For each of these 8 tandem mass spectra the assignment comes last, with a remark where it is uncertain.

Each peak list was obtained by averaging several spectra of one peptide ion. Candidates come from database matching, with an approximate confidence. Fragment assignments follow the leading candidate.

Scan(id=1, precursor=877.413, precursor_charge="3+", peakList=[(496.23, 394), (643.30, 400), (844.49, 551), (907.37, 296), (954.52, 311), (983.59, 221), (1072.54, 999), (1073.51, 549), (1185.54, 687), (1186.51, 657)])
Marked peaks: y4 = 496.23, y5 +F = 643.30, y9 = 1072.54, y10 +L = 1185.54, y9 M+1 = 1073.51
Best match: DAN(deam)GINSNATSASLQLTQSIFDM(ox)SK
Match confidence: possible
Competing matches: DANGIN(deam)SNATSASLQLTQSIFDM(ox)SK [unlikely]; DANGINSN(deam)ATSASLQLTQSIFDM(ox)SK [unlikely]
The peaks do not settle the modification site.

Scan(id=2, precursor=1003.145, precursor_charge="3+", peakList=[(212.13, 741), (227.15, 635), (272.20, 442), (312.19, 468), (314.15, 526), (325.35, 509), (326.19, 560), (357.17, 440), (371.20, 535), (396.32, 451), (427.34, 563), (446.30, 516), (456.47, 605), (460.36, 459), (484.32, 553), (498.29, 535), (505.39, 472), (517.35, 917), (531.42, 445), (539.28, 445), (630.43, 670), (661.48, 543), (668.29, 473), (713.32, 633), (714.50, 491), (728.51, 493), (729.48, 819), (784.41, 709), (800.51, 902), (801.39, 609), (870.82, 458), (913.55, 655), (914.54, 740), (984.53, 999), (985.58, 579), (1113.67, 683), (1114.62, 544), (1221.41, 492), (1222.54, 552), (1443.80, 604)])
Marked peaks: y4 = 446.30, y5 +A = 517.35, y6 +I = 630.43, y7 +V = 729.48, y8 +A = 800.51, y9 +L = 913.55, y10 +A = 984.53, y11 +E = 1113.67, y15 = 1443.80, y10 M+1 = 985.58, y11 M+1 = 1114.62
Best match: GM(ox)N(deam)TAVGDEGGYAPNLGSN(deam)AEALAVIAEAVK
Match confidence: possible
Competing matches: GM(ox)NTAVGDEGGYAPN(deam)LGSN(deam)AEALAVIAEAVK [unlikely]; GM(ox)N(deam)TAVGDEGGYAPN(deam)LGSNAEALAVIAEAVK [unlikely]
The peaks do not settle the modification site.
Protein: Enolase (eno, P0A6P9)
Position in protein: 201-231

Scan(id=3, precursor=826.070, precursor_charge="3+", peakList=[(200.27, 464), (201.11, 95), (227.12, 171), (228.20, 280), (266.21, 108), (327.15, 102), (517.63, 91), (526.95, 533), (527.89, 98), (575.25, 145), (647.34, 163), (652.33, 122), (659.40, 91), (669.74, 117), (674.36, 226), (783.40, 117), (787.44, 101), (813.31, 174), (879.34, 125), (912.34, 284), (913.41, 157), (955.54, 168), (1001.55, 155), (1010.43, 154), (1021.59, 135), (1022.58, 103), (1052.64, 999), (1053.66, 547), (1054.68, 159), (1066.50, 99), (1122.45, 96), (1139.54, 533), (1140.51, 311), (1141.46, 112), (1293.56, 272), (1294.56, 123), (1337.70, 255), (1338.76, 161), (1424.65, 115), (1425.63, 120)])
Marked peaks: y2 +L(+6)K = 266.21, y8 = 955.54, y9 +P = 1052.64, y9^2 = 526.95, y12 +PGM = 1337.70, y12^2 = 669.74, b2 +NI = 228.20, b3 +V = 327.15, b8 = 879.34, b9 +M = 1010.43, b10 +E = 1139.54, b12 +PG = 1293.56, b12^2 = 647.34, b13 +M = 1424.65, y19-18^2 = 1066.50, b10-17 = 1122.45, a2 = 200.27, y9 M+1 = 1053.66, b10 M+1 = 1140.51, b12 M+1 = 1294.56, y12 M+1 = 1338.76, b13 M+1 = 1425.63
Best match: NIVDGN(deam)HQMEPGMPESFNVLL(+6)K
Match confidence: probable
Formula: C101[13C]6H168N28O35S2
Matched intensity: 70%
Bond coverage: 9 of 21
Protein: DNA-directed RNA polymerase subunit beta (rpoB, P0A8V2)
Position in protein: 1307-1328
Order not fixed by the main ion series: N1-I2, D4-Q8, P11-G12, E15-L20, L21-K22

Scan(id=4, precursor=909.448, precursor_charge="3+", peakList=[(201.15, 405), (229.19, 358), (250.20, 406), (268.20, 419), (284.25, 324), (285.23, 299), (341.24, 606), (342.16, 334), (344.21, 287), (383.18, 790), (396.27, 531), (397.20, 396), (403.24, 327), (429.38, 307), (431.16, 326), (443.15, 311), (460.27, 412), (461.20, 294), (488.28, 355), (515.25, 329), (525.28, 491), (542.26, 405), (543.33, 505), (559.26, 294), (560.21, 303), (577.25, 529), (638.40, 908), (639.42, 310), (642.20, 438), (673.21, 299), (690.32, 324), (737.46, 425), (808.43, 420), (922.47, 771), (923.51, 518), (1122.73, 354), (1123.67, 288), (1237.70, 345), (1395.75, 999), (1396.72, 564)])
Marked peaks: y6 = 638.40, y7 +V = 737.46, y8 +A = 808.43, y9 +N = 922.47, y11 +SI = 1122.73, y12 +D = 1237.70, y14 +GT = 1395.75, b5 = 577.25, b6 +L = 690.32, b5-18 = 559.26, b5-17 = 560.21, b6-17 = 673.21, y6 M+1 = 639.42, y9 M+1 = 923.51, y11 M+1 = 1123.67, y14 M+1 = 1396.72
Best match: ENN(deam)FALPAVN(deam)C(cam)VGTDSINAVL(+6)ETAAK
Match confidence: unlikely
Competing matches: EN(deam)NFALPAVN(deam)C(cam)VGTDSINAVL(+6)ETAAK [unlikely]; ENN(deam)FALPAVNC(cam)VGTDSIN(deam)AVL(+6)ETAAK [unlikely]; EN(deam)NFALPAVNC(cam)VGTDSIN(deam)AVL(+6)ETAAK [unlikely]
The peaks do not settle the modification site.
Protein: Fructose-bisphosphate aldolase class 2 (fbaA, P0AB71)
Position in protein: 27-52

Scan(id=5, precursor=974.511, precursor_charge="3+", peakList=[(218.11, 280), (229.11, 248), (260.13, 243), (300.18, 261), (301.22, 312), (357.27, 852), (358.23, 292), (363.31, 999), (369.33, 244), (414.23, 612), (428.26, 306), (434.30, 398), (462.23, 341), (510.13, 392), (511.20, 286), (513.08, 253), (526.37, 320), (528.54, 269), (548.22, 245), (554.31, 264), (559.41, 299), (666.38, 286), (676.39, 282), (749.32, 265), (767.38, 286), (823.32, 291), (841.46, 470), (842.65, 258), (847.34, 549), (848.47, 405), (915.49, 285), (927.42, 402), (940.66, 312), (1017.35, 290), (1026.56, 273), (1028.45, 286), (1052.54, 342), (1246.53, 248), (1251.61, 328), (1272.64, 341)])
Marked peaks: y3 +PL(+6)K = 363.31, y4 +A = 434.30, y6 +EL = 676.39, y8 +GN = 847.34, b2 +LD = 229.11, b3 +A = 300.18, b4 +N = 414.23, b10^2 = 559.41, b9-18 = 1028.45, b17-18^2 = 915.49
Best match: LDANLKDFEAQLASTETQVGNELAPL(+6)K
Match confidence: probable
Formula: C121[13C]6H207N33O45
Matched intensity: 30%
Bond coverage: 8 of 26
Protein: High-affinity zinc uptake system protein ZnuA (znuA, P39172)
Position in protein: 173-199
Order not fixed by the main ion series: L1-D2, L5-A10, Q11-V19, G20-N21, E22-L23, P25-K27

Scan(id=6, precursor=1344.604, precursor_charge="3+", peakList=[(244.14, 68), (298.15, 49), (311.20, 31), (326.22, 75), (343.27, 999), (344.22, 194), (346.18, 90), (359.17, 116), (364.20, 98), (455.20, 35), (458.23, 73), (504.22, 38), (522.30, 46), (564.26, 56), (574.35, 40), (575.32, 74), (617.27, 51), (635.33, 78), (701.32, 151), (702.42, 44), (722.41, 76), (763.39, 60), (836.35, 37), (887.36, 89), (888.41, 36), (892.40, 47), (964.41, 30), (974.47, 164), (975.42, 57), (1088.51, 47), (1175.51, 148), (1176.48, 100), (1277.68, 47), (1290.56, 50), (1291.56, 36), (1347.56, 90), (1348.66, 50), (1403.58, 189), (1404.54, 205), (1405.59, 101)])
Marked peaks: y3 +PAR = 343.27, y4 +D = 458.23, y7 +GGE = 701.32, y9 +GE = 887.36, y10 +S = 974.47, y11 +N = 1088.51, y12 +S = 1175.51, y15 +GGN = 1403.58, b3 +FDT = 364.20, y3-17 = 326.22, b3-18 = 346.18, y9 M+1 = 888.41, y10 M+1 = 975.42, y12 M+1 = 1176.48, y15 M+1 = 1404.54
Best match: FDTAAMSIGALSPEAHEALAEAMNSIGGNSNSGEGGEDPAR
Match confidence: possible

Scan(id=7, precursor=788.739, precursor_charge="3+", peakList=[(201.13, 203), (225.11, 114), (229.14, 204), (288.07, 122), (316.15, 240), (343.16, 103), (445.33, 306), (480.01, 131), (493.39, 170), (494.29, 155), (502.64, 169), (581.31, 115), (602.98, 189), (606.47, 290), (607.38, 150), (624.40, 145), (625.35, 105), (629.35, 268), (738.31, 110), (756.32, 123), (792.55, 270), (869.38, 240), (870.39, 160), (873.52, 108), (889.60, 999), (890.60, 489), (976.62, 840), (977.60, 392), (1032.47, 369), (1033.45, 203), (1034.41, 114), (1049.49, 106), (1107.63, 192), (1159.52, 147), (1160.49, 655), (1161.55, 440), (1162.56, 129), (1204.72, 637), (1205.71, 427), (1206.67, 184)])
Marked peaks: y4 = 493.39, y5 +L = 606.47, y7 +SV = 792.55, y8 +P = 889.60, y8^2 = 445.33, y9 +S = 976.62, y10 +M = 1107.63, y11 +P = 1204.72, y11^2 = 602.98, y15^2 = 873.52, b3 +GN(deam)D = 288.07, b7 = 756.32, b8 +L = 869.38, b9 +Y = 1032.47, b10 +Q = 1160.49, b11^2 +P = 629.35, b7-18 or b13^2 = 738.31, y5 M+1 = 607.38, b8 M+1 = 870.39, y8 M+1 = 890.60, y9 M+1 = 977.60, b9 M+1 = 1033.45, b10 M+1 = 1161.55, y11 M+1 = 1205.71
Best match: GN(deam)DMISHLYQPMSPSVLNL(+6)IK
Match confidence: confident
Formula: C98[13C]6H168N26O32S2
Matched intensity: 78%
Bond coverage: 12 of 20
Protein: Phosphoenolpyruvate-protein phosphotransferase (ptsI, P08839)
Position in protein: 466-486
Order not fixed by the main ion series: G1-D3, M4-S6, S15-V16, N18-K21

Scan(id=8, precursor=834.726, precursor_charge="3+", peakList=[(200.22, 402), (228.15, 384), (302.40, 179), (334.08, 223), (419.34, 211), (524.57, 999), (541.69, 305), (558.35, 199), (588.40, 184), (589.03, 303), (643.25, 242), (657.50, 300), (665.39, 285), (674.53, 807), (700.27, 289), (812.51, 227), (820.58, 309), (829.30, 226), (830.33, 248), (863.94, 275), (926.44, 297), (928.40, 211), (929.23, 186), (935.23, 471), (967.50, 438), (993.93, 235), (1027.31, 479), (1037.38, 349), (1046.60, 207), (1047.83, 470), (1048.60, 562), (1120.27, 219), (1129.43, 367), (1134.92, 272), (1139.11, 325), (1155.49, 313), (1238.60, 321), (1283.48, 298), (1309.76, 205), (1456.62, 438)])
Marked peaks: y7 = 820.58, y9 +PE = 1046.60, y12^2 +PGM(ox) = 674.53, y14^2 +M(ox)E = 812.51, b2 +NI = 228.15, b10 = 1155.49, b12 +PG = 1309.76, b13 +M(ox) = 1456.62, y12-18^2 = 665.39, a2 = 200.22, y17-17^2 or y17-18^2 = 993.93
Best match: NIVDGN(deam)HQM(ox)EPGM(ox)PESFNVLLK
Match confidence: probable
Formula: C107H168N28O37S2
Matched intensity: 29%
Bond coverage: 6 of 21
Protein: DNA-directed RNA polymerase subunit beta (rpoB, P0A8V2)
Position in protein: 1307-1328
Order not fixed by the main ion series: N1-I2, V3-Q8, M9-E10, P11-G12, P14-E15, S16-K22

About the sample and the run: Derived from Escherichia coli. Ions fragmented via HCD. Low-resolution MS/MS; allow 0.5 m/z on fragment masses.